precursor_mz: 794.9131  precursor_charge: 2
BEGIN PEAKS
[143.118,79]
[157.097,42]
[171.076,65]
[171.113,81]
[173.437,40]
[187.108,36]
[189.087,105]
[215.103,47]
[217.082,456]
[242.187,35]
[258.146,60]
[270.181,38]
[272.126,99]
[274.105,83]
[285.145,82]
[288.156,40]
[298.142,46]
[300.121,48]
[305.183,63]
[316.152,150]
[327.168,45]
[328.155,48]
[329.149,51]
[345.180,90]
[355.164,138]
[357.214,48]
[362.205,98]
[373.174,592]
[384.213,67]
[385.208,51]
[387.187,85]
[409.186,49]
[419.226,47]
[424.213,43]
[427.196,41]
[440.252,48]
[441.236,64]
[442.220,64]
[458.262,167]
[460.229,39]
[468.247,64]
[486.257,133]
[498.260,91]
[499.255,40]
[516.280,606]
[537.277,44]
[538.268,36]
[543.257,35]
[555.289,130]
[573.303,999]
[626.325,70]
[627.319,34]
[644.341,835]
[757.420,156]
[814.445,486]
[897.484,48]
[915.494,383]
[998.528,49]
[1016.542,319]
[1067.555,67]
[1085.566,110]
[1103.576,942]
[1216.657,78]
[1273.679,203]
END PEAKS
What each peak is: int. GI-CO at 143.118; int. VG at 157.097; int. GI at 171.113; int. DV-CO at 187.108; a2 at 189.087; int. DV at 215.103; b2 at 217.082; int. GIS at 258.146; int. VGI at 270.181; int. DVG at 272.126; a3 at 288.156; b3-H2O at 298.142; y3 at 305.183; b3 at 316.152; y4-NH3 at 345.180; b4-H2O at 355.164; int. VGIS at 357.214; y4 at 362.205; b4 at 373.174; int. DVGI at 385.208; y5 at 419.226; a5 at 458.262; b5-H2O at 468.247; b5 at 486.257; y6-NH3 at 499.255; y6 at 516.280; y7-H2O at 555.289; y7 at 573.303; y8-H2O at 626.325; y8-NH3 at 627.319; y8 at 644.341; y9 at 757.420; y10 at 814.445; y11-H2O at 897.484; y11 at 915.494; b11-H2O at 998.528; b11 at 1016.542; y13-H2O at 1085.566; y13 at 1103.576; y14 at 1216.657; y15 at 1273.679
Shortlist:
#1 TDVGISTTGIAGPGGGTK, 99%
Modified residues: none
Formula: C66H113N19O26
Theoretical neutral mass: 1587.8104 Da
Intensity explained: 87%
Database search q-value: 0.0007
Protein: CinA-like protein (cinA, D5RF01)
Taxon: Fusobacterium nucleatum
Stretches of unproven order: T1-D2, S6-T7, G16-K18

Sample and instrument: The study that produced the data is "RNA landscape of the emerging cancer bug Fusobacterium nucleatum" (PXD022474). The biological source of the sample is Fusobacterium nucleatum subsp. nucleatum ATCC 23726. Protease used: trypsin. Setup: Orbitrap Fusion, HCD.